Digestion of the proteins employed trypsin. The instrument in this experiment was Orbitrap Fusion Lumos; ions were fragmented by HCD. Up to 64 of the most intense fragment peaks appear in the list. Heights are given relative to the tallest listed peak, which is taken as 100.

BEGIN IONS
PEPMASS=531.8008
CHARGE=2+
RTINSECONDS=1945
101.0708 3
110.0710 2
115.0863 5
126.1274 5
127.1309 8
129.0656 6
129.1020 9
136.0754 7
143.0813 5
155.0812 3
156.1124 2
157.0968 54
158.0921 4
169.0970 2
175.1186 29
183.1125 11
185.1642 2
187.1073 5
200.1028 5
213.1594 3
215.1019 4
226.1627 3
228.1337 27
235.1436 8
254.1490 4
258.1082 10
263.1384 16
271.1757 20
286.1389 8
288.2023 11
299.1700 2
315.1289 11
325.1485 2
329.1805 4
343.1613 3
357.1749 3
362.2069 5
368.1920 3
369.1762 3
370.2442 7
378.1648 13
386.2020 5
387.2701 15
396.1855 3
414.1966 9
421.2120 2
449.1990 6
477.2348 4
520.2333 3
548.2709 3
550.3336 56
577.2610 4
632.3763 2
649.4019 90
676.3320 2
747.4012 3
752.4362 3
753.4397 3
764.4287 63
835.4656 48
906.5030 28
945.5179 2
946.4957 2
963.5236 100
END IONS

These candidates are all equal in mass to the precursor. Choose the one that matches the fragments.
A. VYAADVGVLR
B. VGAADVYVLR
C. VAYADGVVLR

It is B, VGAADVYVLR.

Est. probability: 0.99
Matched peaks: y1 +R 175.1186, y2 +L 288.2023, y3 +V 387.2701, y4 +Y 550.3336, y5 +V 649.4019, y6 +D 764.4287, y7 +A 835.4656, y8 +A 906.5030, y9 +G 963.5236, b2 +VG 157.0968, b3 +A 228.1337, b4 +A 299.1700, b5 +D 414.1966, b7 +VY 676.3320, y1-NH3 158.0921, y2-NH3 271.1757, y3-NH3 370.2442, y5-NH3 632.3763, y6-NH3 747.4012, y9-H2O 945.5179, y9-NH3 946.4957, b5-H2O 396.1855, a2 129.1020, a5 386.2020, internal GA-CO 101.0708, internal AA-CO 115.0863, internal GA 129.0656, internal AA 143.0813, internal VL-CO 185.1642, internal DV-CO 187.1073, internal GAA 200.1028, internal VL 213.1594, internal DV 215.1019, internal VY-CO 235.1436, internal AAD 258.1082, internal VY 263.1384, internal ADV 286.1389, internal GAAD 315.1289, internal AADV 357.1749, internal VYV 362.2069, internal DVY 378.1648, internal ADVY 449.1990, internal DVYV 477.2348, imm. Y 136.0754